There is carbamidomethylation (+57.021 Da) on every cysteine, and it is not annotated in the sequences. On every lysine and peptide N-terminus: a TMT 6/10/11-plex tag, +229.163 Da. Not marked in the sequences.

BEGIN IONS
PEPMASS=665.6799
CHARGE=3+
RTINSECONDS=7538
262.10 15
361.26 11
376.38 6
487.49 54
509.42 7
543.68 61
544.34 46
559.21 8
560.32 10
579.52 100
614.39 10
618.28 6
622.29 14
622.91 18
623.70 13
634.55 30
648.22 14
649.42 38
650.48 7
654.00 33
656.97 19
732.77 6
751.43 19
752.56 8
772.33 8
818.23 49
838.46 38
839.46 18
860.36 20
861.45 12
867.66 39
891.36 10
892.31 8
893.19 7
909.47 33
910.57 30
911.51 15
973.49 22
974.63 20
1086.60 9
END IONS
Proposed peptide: Q(deam)SDGLELIASENFVSR
Chance of being right: 0.95
Modifications: deamidation on Q1; Chemical formula: C83[13C]4H140N21[15N]O31; Precursor mass error: +1.0 ppm; Matched intensity: 62%; Bond coverage: 9 of 15; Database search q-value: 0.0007; Source protein: Serine hydroxymethyltransferase (PAPYR_1430, M4QUY1); Protein's organism: Paratrimastix pyriformis; Observed mass: 1994.018 Da; Residues whose order the peaks leave open: Q1-G4, L5-E6, N12-F13, S15-R16
Peak labels:
262.10	y2
361.26	y3
376.38	y6 2+
487.49	b7 2+
543.68	b8 2+
579.52	b9 2+
618.28	b4
622.29	y5
622.91	b10 2+
751.43	y6
752.56	y6 isotope
818.23	b13 2+
838.46	y7
839.46	y7 isotope
860.36	b6
861.45	b6 isotope
867.66	b14 2+
909.47	y8
973.49	b7
1086.60	b8

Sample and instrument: Taxonomy: Paratrimastix pyriformis. Sample details: material: cells; tmt channels: differential centrifugation subcellular fractions (LOPIT). The protein sample was treated with trypsin for digestion. The instrument in this experiment was Orbitrap Fusion; ions were fragmented by CID. Fragment masses are of low resolution, good to about 0.5 m/z.